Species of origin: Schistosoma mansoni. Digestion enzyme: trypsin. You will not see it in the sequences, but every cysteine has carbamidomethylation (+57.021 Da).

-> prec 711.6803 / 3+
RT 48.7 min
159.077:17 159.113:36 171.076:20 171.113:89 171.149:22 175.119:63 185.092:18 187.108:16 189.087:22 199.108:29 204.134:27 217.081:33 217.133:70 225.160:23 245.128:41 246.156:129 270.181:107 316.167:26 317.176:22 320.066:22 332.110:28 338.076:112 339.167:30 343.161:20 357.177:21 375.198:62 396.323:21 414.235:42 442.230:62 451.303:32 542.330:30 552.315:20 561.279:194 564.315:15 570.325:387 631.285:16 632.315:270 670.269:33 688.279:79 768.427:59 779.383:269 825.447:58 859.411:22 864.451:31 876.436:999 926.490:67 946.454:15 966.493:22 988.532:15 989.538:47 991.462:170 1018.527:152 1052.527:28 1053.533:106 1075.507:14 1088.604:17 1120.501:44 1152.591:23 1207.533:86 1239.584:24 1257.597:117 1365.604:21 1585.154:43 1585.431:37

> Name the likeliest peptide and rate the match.
KPSTGVPTGTSEDPFAWEAR 99%

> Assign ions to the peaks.
int TG (159.077), int ST-H2O (171.076), y1 (175.119), int PS (185.092), int ST (189.087), b4-NH3++ (199.108), int SE (217.081), int PF-CO (217.133), int PF (245.128), y2 (246.156), int PFA (316.167), int SED (332.110), int PSTG (343.161), int PTGT (357.177), y3 (375.198), b4 (414.235), int PSTGV (442.230), a6 (542.330), b6-H2O (552.315), y4 (561.279), b6 (570.325), int PFAWE (631.285), y5 (632.315), b8 (768.427), y6 (779.383), b9 (825.447), y7-NH3 (859.411), y7 (876.436), b10 (926.490), y8 (991.462), y9 (1120.501), y10 (1207.533), b13-H2O (1239.584), b13 (1257.597), y12 (1365.604)

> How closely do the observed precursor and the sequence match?
Compared with the calculated m/z (711.6798), the error amounts to +0.8 ppm.

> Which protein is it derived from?
Staphylococcal nuclease domain-containing protein (A0A5K4F452), residues 62 to 81 (shared; other genes: 1).

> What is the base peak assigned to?
The ion at m/z 876.436 is y7, corresponding to the last 7 residues (PFAWEAR), charge 1+.

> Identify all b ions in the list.
b4, b6, b8, b9, b10 and b13.